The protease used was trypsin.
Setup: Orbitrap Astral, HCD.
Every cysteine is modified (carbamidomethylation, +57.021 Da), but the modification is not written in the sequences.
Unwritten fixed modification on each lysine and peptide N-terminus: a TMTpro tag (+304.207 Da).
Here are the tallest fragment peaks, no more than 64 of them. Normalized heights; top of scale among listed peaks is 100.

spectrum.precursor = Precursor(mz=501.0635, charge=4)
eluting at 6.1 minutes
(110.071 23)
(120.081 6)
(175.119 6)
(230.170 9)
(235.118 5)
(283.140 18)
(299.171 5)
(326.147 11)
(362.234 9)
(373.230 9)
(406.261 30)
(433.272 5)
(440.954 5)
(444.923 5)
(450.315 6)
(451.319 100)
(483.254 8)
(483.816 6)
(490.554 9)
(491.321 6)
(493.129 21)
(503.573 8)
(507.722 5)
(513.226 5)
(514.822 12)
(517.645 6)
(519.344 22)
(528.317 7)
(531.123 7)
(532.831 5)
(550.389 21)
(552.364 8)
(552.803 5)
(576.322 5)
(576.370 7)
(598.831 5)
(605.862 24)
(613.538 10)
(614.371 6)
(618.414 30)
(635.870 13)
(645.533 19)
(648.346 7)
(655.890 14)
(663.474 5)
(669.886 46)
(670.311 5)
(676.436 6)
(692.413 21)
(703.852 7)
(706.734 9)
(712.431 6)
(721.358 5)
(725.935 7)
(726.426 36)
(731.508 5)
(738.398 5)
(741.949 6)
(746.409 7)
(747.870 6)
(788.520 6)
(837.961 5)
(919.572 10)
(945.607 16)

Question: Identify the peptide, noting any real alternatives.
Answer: TIVITSHPGQIVK [firm]

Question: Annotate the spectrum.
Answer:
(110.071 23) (imm H)
(120.081 6) (unknown)
(175.119 6) (unknown)
(230.170 9) (unknown)
(235.118 5) (internal HP)
(283.140 18) (internal PGQ)
(299.171 5) (internal GQI)
(326.147 11) (internal TSH)
(362.234 9) (unknown)
(373.230 9) (unknown)
(406.261 30) (b1+)
(433.272 5) (unknown)
(440.954 5) (unknown)
(444.923 5) (unknown)
(450.315 6) (unknown)
(451.319 100) (y1+)
(483.254 8) (unknown)
(483.816 6) (unknown)
(490.554 9) (unknown)
(491.321 6) (unknown)
(493.129 21) (unknown)
(503.573 8) (unknown)
(507.722 5) (unknown)
(513.226 5) (unknown)
(514.822 12) (unknown)
(517.645 6) (unknown)
(519.344 22) (b2+)
(528.317 7) (unknown)
(531.123 7) (unknown)
(532.831 5) (unknown)
(550.389 21) (y2+)
(552.364 8) (unknown)
(552.803 5) (unknown)
(576.322 5) (unknown)
(576.370 7) (unknown)
(598.831 5) (unknown)
(605.862 24) (b9++)
(613.538 10) (unknown)
(614.371 6) (unknown)
(618.414 30) (b3+)
(635.870 13) (y9++)
(645.533 19) (unknown)
(648.346 7) (unknown)
(655.890 14) (unknown)
(663.474 5) (y3+)
(669.886 46) (b10++)
(670.311 5) (unknown)
(676.436 6) (unknown)
(692.413 21) (y10++)
(703.852 7) (unknown)
(706.734 9) (unknown)
(712.431 6) (unknown)
(721.358 5) (unknown)
(725.935 7) (unknown)
(726.426 36) (b11++)
(731.508 5) (b4+)
(738.398 5) (unknown)
(741.949 6) (y11++)
(746.409 7) (unknown)
(747.870 6) (unknown)
(788.520 6) (unknown)
(837.961 5) (unknown)
(919.572 10) (b6+)
(945.607 16) (y6+)